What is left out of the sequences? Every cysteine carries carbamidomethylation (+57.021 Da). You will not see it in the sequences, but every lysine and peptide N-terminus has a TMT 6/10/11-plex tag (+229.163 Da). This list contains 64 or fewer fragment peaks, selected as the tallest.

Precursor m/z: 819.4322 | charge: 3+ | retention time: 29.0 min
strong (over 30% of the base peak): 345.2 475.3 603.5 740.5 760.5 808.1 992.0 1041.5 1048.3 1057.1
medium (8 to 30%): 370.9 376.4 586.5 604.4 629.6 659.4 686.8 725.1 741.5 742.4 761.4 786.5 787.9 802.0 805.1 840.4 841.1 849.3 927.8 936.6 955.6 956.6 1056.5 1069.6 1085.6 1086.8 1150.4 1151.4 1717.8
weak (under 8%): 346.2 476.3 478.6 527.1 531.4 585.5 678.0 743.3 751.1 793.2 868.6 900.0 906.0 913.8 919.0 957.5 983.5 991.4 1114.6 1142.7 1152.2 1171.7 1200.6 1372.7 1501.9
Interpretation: N(deam)SVQTPVENSTNSQHQVK [0.95]
Modified residues: deamidation on N1; Molecular formula: C97[13C]8H172N28[15N]2O37; Theoretical neutral mass: 2455.2709 Da; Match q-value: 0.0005; Source protein: Probable ATP-dependent RNA helicase DDX20 (DDX20, Q9UHI6); Taxon: Homo sapiens; Measured neutral mass: 2455.275 Da
Fragment ions: 376.4 y(1)+, 475.3 y(2)+, 603.5 y(3)+, 740.5 y(4)+, 370.9 y(4)++, 868.6 y(5)+, 955.6 y(6)+, 1069.6 y(7)+, 629.6 y(9)++, 686.8 y(10)++, 751.1 y(11)++, 849.3 y(13)++, 1056.5 y(17)++, 345.2 b(1)+, 531.4 b(3)+, 659.4 b(4)+, 760.5 b(5)+, 956.6 b(7)+, 1085.6 b(8)+, 1501.9 b(12)+, 927.8 b(15)++, 991.4 b(16)++, 1041.5 b(17)++, 585.5 y(3)-H2O+, 476.3 y(2)+ M+1, 604.4 y(3)+ M+1, 741.5 y(4)+ M+1, 761.4 b(5)+ M+1, 957.5 b(7)+ M+1

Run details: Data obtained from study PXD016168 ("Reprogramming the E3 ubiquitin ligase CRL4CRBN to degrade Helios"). Sample origin: Homo sapiens. Sample details: run type: fraction series; strain: Jurkat; material: cells; health: T-cell acute lymphoblastic leukemia cell line; time: 4 hours; tmt channels: vehicle (DMSO) x3, ALV1 1 µM, ALV2 1 µM; fraction: 24. Cleaved with trypsin. The fragmentation method was CID, and the measurements were made on Orbitrap Fusion Lumos. MS2 resolution: low (0.5 m/z tolerance).